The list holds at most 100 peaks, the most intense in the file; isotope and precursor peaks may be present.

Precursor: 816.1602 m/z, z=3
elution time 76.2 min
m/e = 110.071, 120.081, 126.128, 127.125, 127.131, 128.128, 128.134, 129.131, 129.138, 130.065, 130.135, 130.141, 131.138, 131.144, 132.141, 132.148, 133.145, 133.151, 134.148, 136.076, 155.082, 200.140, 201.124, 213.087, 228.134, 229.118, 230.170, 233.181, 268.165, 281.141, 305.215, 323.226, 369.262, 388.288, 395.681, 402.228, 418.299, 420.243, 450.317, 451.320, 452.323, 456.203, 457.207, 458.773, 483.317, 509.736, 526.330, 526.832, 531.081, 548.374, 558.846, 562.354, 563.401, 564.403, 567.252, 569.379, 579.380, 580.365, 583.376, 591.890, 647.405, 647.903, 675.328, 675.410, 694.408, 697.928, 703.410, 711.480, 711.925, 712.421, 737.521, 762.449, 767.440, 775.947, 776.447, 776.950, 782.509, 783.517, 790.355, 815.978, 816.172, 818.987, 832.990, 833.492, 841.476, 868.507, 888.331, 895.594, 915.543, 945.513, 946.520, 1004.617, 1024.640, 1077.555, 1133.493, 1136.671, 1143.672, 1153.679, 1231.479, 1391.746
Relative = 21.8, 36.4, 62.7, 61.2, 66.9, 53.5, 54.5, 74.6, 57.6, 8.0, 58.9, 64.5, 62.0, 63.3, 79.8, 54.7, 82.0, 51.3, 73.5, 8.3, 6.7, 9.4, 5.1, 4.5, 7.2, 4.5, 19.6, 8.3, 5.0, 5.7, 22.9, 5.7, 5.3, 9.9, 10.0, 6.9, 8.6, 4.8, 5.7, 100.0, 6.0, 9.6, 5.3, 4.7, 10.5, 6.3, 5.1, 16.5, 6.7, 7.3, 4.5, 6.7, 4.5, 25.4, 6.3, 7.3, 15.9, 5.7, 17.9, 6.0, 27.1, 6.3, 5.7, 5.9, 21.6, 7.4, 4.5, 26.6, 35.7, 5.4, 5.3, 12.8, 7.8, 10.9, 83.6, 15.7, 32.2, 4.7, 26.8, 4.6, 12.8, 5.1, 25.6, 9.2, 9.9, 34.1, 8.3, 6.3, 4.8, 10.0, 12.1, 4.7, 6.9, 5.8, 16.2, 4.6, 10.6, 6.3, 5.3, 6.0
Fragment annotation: y1 +K(+304.21) (451.320); y2 +L (564.403); y4 +AF (782.509); y5 +I (895.594); y6 +E (1024.640); y7 +E (1153.679); b1 +(+304.21)-K(+304.21) (737.521); b1++ (369.262); b3++ +VE (483.317); b4++ +S (526.832); b5++ +L (583.376); b6++ +Q (647.405); b7++ +E (711.925); b8++ +E (776.447); b9++ +I (832.990); b10++ +A (868.507); b7-NH3++ (703.410); b8-H2O++ (767.440); internal-SL (201.124); internal-VE (229.118); Imm-F (120.081); intact tag (305.215); reporter (126.128); reporter (127.125); reporter (127.131); reporter (128.128); reporter (128.134); reporter (129.131); reporter (129.138); reporter (130.135); reporter (130.141); reporter (131.138); reporter (131.144); reporter (132.141); reporter (132.148); reporter (133.145); reporter (133.151); reporter (134.148); y1 isotope (452.323); b6++ isotope (647.903); b7++ isotope (712.421); b8++ isotope (776.950); y4 isotope (783.517); b9++ isotope (833.492)
Top hit: (+304.21)-K(+304.21)VESLQEEIAFLK(+304.21) [very high, 99%]
Modifications: a TMTpro tag on the N-terminus, a TMTpro tag on K1 and a TMTpro tag on K13; Chemical formula: C94[13C]21H191N19[15N]6O31; Calculated mass: 2445.4664 Da; Intensity explained: 76%; Bonds covered: 11 of 12; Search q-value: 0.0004; Protein: Vimentin (VIM, P08670); Residues: 223-235; Measured neutral mass: 2445.459 Da; Residues the ladder does not order: V2-E3

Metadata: Sample origin: Homo sapiens. CSK lysis, reduction/alkylation, LysC/trypsin digestion, TMTpro 16plex labelling, pooling, high pH reversed-phase fractionation, Fe-NTA phosphopeptide enrichment; nanoLC on Aurora C18, 100 min gradient, Orbitrap Exploris 480 turboTMTpro, HCD. Sample details: strain: HEC-50B; material: cells; time: 12 days culture; extract: phosphopeptides (Fe-NTA enrichment); mixed conditions: wild type and MAPK14 knockout, 2D monolayer and 3D spheroid; fraction: 2. The proteins had been digested by trypsin. MS/MS on Orbitrap Exploris 480, fragmentation by HCD.